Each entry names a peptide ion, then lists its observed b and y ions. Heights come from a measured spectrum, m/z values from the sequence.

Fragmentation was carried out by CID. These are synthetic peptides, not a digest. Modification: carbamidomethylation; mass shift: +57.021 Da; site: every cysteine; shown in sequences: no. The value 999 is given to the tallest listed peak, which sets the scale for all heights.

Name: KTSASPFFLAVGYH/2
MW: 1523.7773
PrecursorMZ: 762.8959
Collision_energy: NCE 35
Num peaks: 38
230.150 20 b2
317.182 14 b3
319.140 79 y2
360.190 6 b7^2+
376.162 285 y3
388.219 43 b4
403.713 5 y7^2+
433.724 4 b8^2+
475.230 331 y4
475.251 331 b5
477.248 13 y8^2+
490.266 11 b9^2+
525.774 25 y9^2+
525.785 25 b10^2+
546.267 274 y5
569.290 16 y10^2+
572.304 19 b6
575.319 12 b11^2+
603.830 14 b12^2+
604.809 3 y11^2+
648.325 5 y12^2+
659.351 187 y6
685.361 14 b13^2+
698.848 52 y13^2+
719.372 55 b7
806.420 109 y7
866.441 113 b8
953.488 49 y8
979.525 242 b9
1050.541 999 y9
1050.562 999 b10
1137.573 264 y10
1149.630 417 b11
1206.652 139 b12
1208.610 87 y11
1295.642 213 y12
1369.715 565 b13
1396.690 250 y13

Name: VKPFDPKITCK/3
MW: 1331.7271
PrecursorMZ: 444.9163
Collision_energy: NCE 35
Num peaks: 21
204.599 1 y3^2+
373.715 736 y6^2+
406.737 4 b7^2+
408.191 24 y3
431.229 8 y7^2+
463.279 4 b8^2+
472.292 3 b4
504.763 5 y8^2+
513.803 1 b9^2+
521.275 82 y4
587.319 999 b5
593.818 4 b10^2+
617.337 16 y10^2+
649.370 12 y5
684.372 1 b6
746.423 29 y6
812.466 1 b7
861.450 7 y7
925.551 1 b8
1008.518 1 y8
1026.598 1 b9

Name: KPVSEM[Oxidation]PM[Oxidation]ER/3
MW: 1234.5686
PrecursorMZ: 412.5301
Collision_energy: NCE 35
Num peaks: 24
175.119 92 y1
206.631 5 b4^2+
226.102 108 y3^2+
226.155 108 b2
271.153 4 b5^2+
274.628 506 y4^2+
304.162 115 y2
325.223 273 b3
344.670 680 b6^2+
348.146 149 y5^2+
393.197 147 b7^2+
412.667 12 y6^2+
451.197 40 y3
456.184 94 y7^2+
466.714 66 b8^2+
505.718 51 y8^2+
531.236 54 b9^2+
541.298 184 b5
548.250 999 y4
554.244 220 y9^2+
688.333 156 b6
695.285 30 y5
824.328 2 y6
911.360 5 y7